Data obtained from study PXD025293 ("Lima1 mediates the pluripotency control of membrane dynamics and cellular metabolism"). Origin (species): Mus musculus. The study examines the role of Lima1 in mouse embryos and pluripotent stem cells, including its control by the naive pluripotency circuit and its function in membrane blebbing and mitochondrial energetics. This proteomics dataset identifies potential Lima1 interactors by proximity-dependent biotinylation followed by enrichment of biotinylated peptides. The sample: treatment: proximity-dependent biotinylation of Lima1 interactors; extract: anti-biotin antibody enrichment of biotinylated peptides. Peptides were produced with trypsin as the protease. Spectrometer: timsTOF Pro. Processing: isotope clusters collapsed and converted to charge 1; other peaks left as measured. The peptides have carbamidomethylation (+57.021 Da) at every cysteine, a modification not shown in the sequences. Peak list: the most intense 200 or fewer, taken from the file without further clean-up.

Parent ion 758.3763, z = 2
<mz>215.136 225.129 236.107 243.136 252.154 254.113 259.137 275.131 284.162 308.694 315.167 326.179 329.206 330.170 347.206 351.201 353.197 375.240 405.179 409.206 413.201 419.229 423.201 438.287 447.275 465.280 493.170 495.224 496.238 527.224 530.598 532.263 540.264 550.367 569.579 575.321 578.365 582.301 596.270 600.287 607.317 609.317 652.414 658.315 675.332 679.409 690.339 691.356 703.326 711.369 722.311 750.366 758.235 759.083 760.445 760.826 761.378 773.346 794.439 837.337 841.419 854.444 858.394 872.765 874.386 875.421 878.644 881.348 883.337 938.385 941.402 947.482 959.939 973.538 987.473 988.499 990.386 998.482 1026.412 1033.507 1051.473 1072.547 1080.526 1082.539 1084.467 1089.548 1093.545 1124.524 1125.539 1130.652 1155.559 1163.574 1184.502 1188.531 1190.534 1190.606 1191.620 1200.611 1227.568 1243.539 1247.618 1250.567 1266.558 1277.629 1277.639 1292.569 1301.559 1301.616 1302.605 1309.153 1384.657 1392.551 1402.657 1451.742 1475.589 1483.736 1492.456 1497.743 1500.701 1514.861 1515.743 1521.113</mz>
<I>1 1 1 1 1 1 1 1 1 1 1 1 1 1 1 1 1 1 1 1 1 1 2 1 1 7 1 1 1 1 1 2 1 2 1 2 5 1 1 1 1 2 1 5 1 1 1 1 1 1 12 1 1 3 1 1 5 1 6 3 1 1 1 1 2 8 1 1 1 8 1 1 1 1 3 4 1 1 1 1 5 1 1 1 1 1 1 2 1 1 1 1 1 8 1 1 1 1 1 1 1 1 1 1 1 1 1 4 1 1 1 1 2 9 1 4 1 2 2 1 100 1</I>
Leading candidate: ITLHITDPSDM(ox)TR
ID confidence: confident, 99%
Modifications: oxidation on M11
Formula: C63H106N18O23S
Calculated mass: 1514.7399 Da
Share of listed intensity explained: 66%
Taxon: Mus musculus
Neutral mass: 1514.738 Da
Order not fixed by the main ion series: P8-D10, M11-R13
Annotated peaks: 215.14: b2, 259.14: y2-NH3, 423.20: y3, 447.28: b4-H2O, 465.28: b4, 550.37: a5, 578.37: b5, 658.32: y6-CH4SO, 679.41: b6, 722.31: y6, 794.44: b7, 837.34: y7, 874.39: y8-CH4SO, 938.39: y8, 987.47: y9-CH4SO, 1051.47: y9, 1093.55: b10, 1124.52: y10-CH4SO, 1188.53: y10, 1277.63: b12-CH4SO, 1301.62: y11, 1384.66: y12-H2O, 1402.66: y12, 1515.74: precursor